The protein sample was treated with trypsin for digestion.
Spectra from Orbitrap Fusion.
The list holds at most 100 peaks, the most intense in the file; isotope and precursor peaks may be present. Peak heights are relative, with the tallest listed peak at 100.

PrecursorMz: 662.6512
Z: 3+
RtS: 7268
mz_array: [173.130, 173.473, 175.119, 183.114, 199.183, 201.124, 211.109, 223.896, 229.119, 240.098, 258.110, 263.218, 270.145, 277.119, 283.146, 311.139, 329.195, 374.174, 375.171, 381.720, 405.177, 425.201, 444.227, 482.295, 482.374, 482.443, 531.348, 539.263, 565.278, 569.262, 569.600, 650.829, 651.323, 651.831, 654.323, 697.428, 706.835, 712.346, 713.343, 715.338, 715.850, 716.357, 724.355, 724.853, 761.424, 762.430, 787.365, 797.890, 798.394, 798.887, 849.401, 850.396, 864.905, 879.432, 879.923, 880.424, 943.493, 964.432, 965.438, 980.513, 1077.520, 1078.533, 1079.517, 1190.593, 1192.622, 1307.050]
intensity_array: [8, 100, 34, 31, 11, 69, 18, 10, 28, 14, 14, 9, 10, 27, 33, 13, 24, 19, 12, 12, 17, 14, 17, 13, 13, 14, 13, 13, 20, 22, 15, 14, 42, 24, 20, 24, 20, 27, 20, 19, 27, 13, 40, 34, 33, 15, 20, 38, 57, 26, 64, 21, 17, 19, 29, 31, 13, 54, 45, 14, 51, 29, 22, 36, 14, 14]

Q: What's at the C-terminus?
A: The residue is arginine (R).

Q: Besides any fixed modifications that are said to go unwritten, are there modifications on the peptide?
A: Modifications to report: none.

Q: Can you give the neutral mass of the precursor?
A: 1984.932 Da, found by subtracting 1.00728 from the m/z and multiplying the difference by 3.

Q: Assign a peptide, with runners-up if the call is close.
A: EVYFEQLLDHFNFER
Assignment confidence: almost certain, 99%
Lower-ranked matches: none

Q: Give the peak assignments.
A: 201.124 (a2), 849.401 (y6), 798.394 (y12++ isotope), 964.432 (y7), 1077.520 (y8), 965.438 (y7 isotope), 651.323 (y10-NH3++), 724.355 (y11++), 797.890 (y12++), 1190.593 (y9), 724.853 (y11++ isotope), 175.119 (y1), 283.146 (y4++), 229.119 (b2), 715.850 (y11-NH3++), 712.346 (y5), 277.119 (FE internal), 565.278 (y4), 713.343 (y5 isotope), 715.338 (y11-H2O++), 374.174 (b3-H2O), 879.432 (y13++), 211.109 (b2-H2O), 405.177 (FEQ internal), 240.098 (EQ-H2O internal), 425.201 (y6++), 650.829 (y10-H2O++), 258.110 (EQ internal), 716.357 (y11-NH3++ isotope), 311.139 (YF internal), 539.263 (y8++)